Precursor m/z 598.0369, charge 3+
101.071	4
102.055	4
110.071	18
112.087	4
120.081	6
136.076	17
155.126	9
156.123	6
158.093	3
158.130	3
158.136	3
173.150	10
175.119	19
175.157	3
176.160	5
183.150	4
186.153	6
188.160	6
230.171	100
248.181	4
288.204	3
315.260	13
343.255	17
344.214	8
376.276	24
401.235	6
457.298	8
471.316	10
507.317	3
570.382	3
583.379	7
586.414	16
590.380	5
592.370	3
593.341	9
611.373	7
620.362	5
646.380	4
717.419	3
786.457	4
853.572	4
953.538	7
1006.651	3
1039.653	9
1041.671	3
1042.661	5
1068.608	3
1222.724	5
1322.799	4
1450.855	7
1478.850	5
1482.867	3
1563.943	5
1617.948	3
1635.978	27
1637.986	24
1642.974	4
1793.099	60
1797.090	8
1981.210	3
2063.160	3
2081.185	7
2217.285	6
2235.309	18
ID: [+229.1629]-IQVSELC[+57.0215]K[+229.1629]K[+229.1629]
Posterior probability: 0.90
Not ruled out: none found
Elemental formula: C71[13C]12H145N16[15N]3O21S | Explained intensity: 30% | Cleavages seen: 5 of 8 | Source protein: Golgi apparatus protein 1 (GLG1, Q92896) | Protein positions: 285-293 | Residues whose order the peaks leave open: S4-E5, L6-K8
Annotation: 101.071 = immonium Q | 102.055 = immonium E | 230.171 = whole tag | 315.260 = a1 | 343.255 = b1 | 376.276 = y1 | 471.316 = b2 | 570.382 = b3 | 786.457 = b5 | 1006.651 = y4 | 1222.724 = y6

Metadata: The analysed material came from Homo sapiens. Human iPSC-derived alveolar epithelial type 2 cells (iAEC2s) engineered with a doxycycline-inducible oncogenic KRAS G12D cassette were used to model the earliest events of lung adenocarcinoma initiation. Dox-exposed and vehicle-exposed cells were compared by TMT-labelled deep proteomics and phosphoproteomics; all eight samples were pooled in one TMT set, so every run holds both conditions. Recorded for this sample: strain: iPSC line with NKX2-1 GFP and SFTPC tdTomato reporters; material: iPSC-derived alveolar epithelial type 2 cells; genotype: doxycycline-inducible KRAS G12D in AAVS1; extract: whole proteome; tmt mix: doxycycline vs vehicle. Enzyme used for proteolysis: trypsin. Data acquired on Q Exactive HF-X. Fragment m/z values are singly charged equivalents where a charge could be assigned, and as recorded otherwise.